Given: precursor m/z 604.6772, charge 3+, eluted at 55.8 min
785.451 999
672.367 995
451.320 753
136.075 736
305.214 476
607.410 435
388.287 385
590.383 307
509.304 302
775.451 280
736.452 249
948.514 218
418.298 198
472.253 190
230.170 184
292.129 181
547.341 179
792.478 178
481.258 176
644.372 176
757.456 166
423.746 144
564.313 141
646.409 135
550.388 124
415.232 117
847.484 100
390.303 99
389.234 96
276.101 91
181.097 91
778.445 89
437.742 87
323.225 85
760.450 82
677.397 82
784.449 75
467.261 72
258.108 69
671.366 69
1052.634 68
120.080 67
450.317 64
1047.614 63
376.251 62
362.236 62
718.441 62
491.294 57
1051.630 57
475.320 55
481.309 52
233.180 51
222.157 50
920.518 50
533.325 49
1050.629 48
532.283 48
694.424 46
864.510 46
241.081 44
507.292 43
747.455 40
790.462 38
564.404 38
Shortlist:
1) [TMTpro]-GFYIYQEGVK[TMTpro] (confidence 0.99)
PTMs: a TMTpro tag on the N-terminus and a TMTpro tag on K10; Formula: C74[13C]14H132N14[15N]4O22; Error: -0.9 ppm; Matched intensity: 61%; Bond coverage: 9 of 9; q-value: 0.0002; Protein's organism: Homo sapiens; Precursor neutral mass: 1811.010 Da; Order taken from the database: none
Ions assigned: y1+ +K[TMTpro] 451.320, y2+ +V 550.388, y3+ +G 607.410, y4+ +E 736.452, y5+ +Q 864.510, b1+ +[TMTpro]-G 362.236, b2+ +F 509.304, b3+ +Y 672.367, b4+ +I 785.451, b5+ +Y 948.514, y3-NH3+ 590.383, y4-H2O+ 718.441, y5-NH3+ 847.484, b2-H2O+ 491.294, a2+ 481.309, a3+ 644.372, a4+ 757.456, a5+ 920.518, QE internal 258.108, YQ internal 292.129, F immonium 120.080, Y immonium 136.075, cleaved tag 305.214

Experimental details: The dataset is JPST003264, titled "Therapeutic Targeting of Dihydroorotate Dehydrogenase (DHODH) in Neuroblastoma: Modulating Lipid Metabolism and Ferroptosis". The sample comes from Homo sapiens. Conditions of this sample: strain: SK-N-BE(2)C; material: cells; medium: DMEM with 10% fetal bovine serum; mixed conditions: Regorafenib vs DMSO vehicle, DHODH shRNA knockdown vs LacZ control; fraction: fraction 7. Protein digestion was performed with trypsin. The instrument in this experiment was Orbitrap Fusion Lumos; ions were fragmented by HCD.